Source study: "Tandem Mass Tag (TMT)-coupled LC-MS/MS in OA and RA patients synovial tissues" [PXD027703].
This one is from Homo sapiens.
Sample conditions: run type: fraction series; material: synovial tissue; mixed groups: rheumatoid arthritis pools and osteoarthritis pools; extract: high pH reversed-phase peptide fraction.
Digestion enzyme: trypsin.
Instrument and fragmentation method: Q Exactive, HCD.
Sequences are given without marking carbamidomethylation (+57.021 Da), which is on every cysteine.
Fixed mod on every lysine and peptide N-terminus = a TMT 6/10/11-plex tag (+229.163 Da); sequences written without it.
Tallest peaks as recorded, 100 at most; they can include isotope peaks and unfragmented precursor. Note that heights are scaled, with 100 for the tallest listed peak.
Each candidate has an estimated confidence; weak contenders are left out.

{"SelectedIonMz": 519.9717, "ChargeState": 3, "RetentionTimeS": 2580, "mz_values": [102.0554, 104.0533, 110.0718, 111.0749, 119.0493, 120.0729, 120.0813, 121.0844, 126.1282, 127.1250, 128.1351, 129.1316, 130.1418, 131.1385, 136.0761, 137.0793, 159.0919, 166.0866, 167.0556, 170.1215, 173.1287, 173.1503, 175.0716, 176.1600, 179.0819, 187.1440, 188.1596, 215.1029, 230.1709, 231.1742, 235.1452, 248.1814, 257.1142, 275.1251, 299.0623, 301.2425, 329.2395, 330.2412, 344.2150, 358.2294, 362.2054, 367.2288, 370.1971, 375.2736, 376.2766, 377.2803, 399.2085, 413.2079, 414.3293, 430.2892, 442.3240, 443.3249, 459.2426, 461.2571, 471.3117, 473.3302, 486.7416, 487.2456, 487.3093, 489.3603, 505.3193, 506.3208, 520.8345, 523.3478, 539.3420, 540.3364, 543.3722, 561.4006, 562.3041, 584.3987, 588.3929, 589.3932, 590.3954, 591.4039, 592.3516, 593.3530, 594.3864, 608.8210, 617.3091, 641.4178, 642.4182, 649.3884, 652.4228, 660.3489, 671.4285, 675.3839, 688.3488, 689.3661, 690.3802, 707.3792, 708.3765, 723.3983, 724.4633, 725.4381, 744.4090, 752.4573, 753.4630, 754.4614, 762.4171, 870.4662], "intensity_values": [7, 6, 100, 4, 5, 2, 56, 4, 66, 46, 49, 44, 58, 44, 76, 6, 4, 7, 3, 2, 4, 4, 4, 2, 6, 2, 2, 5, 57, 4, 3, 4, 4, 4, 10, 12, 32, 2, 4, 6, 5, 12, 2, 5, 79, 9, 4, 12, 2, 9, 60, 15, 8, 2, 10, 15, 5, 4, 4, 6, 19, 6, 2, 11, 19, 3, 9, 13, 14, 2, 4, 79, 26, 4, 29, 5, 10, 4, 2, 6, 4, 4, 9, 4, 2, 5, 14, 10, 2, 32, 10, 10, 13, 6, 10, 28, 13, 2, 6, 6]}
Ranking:
1) VLFYVDSEK	confident
Mass error: +4.9 ppm
Intensity explained: 69%
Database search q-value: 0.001
From protein: Complement component C7 (C7, P10643)
Protein positions: 315-323
Taxon: Homo sapiens
Observed mass: 1556.893 Da
What each peak is: [(376.28, "y1"), (505.32, "y2"), (592.35, "y3"), (707.38, "y4"), (329.24, "b1"), (442.32, "b2"), (589.39, "b3"), (752.46, "b4"), (487.31, "y2-H2O"), (689.37, "y4-H2O"), (301.24, "a1"), (414.33, "a2"), (561.40, "a3"), (724.46, "a4"), (215.10, "int(VD)"), (102.06, "imm. E"), (120.08, "imm. F"), (136.08, "imm. Y"), (230.17, "intact tag"), (126.13, "reporter ion"), (127.13, "reporter ion"), (128.14, "reporter ion"), (129.13, "reporter ion"), (130.14, "reporter ion"), (131.14, "reporter ion"), (121.08, "imm. F isotope"), (137.08, "imm. Y isotope"), (231.17, "intact tag isotope"), (330.24, "b1 isotope"), (377.28, "y1 isotope"), (443.32, "b2 isotope"), (506.32, "y2 isotope"), (590.40, "b3 isotope"), (591.40, "b3 2nd isotope"), (593.35, "y3 isotope"), (708.38, "y4 isotope"), (753.46, "b4 isotope"), (754.46, "b4 2nd isotope")]